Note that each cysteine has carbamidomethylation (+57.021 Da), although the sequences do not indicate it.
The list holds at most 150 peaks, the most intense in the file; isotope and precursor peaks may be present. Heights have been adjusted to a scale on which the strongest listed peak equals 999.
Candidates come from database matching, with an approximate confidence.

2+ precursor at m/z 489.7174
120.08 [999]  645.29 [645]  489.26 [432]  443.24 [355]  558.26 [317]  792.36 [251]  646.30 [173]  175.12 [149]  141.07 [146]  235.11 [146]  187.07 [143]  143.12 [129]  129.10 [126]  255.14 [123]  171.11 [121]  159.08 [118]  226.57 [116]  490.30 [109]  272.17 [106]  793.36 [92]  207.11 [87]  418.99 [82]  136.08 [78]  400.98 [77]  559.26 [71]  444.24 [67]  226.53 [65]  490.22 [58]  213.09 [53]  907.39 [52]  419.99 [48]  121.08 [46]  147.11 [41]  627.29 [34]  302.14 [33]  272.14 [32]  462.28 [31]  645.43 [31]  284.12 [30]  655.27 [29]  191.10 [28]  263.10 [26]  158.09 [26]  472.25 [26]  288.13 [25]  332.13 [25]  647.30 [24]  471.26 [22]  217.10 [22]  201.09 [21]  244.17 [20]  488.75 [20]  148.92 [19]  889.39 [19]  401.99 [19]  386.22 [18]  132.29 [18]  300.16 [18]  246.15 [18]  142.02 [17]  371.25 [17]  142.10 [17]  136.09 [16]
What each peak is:
175.12 y1 +R
272.17 y2 +P
386.22 y3 +N
443.24 y4 +G
558.26 y5 +D
645.29 y6 +S
792.36 y7 +F
907.39 y8 +D
187.07 b2 +AD
158.09 y1-NH3
255.14 y2-NH3
627.29 y6-H2O
889.39 y8-H2O
159.08 a2
207.11 internal FS-CO
217.10 internal FS-H2O
235.11 internal FS
263.10 internal DF
120.08 imm. F
121.08 imm. F isotope
444.24 y4 isotope
559.26 y5 isotope
646.30 y6 isotope
647.30 y6 2nd isotope
793.36 y7 isotope
Matches: {"ADFSDGNPR": "very strong"}
Elemental formula: C40H59N13O16
Theoretical neutral mass: 977.4203 Da
Explained intensity: 65%
Backbone bonds with an ion: 8 of 8
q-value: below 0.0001
From protein: ATPase (Ferpe_0159, H9U9W9)
Residues: 270-278
Protein's organism: Fervidobacterium pennivorans

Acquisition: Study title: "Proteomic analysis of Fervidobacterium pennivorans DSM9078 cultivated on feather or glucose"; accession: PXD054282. The sample is from Fervidobacterium pennivorans DSM 9078. Sample conditions: strain: DSM 9078; genome: CP003260. Enzyme used for proteolysis: trypsin. For these measurements the instrument was Orbitrap Exploris 480.